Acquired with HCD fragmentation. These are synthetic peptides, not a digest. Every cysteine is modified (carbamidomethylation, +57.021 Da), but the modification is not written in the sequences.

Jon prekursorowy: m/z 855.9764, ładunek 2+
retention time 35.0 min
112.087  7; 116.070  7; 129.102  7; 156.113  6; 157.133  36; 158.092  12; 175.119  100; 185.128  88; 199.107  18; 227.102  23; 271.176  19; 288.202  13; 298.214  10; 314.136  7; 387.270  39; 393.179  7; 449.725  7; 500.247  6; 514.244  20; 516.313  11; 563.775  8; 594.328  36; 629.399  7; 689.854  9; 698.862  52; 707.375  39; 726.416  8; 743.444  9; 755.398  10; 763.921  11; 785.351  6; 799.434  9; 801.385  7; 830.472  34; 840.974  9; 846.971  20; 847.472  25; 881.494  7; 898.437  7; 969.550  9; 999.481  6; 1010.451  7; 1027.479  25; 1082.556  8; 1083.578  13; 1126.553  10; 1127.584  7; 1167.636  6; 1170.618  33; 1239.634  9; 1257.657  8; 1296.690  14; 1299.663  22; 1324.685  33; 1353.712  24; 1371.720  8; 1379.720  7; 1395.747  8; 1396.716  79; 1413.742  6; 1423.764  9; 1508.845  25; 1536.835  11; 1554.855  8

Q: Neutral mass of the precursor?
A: A neutral mass of 1709.938 Da follows from (m/z − 1.00728) × 2.

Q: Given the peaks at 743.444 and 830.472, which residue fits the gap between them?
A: A residue mass of 87.032, that of serine (S), matches the observed gap of 87.028.

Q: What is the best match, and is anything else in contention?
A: LALPESNRSNIEVLR
Probability: 99%

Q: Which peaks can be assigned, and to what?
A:
mz,ion
112.087,immonium R-17
157.133,a2
158.092,y1-17
175.119,y1
185.128,b2
199.107,internal PE-28
227.102,internal PE
271.176,y2-17
288.202,y2
298.214,b3
314.136,internal PES
387.270,y3
516.313,y4
594.328,y10^2+
629.399,y5
698.862,y12-17^2+
707.375,y12^2+
726.416,y6-17
743.444,y6
755.398,y13-17^2+
763.921,y13^2+
799.434,y14^2+
830.472,y7
846.971,prec-18^2+
847.472,prec-17^2+
969.550,y8-17
1082.556,b10
1083.578,y9-17
1170.618,y10-17
1296.690,a12
1299.663,y11-17
1324.685,b12
1395.747,y12-18
1396.716,y12-17
1413.742,y12
1423.764,b13
1508.845,a14
1536.835,b14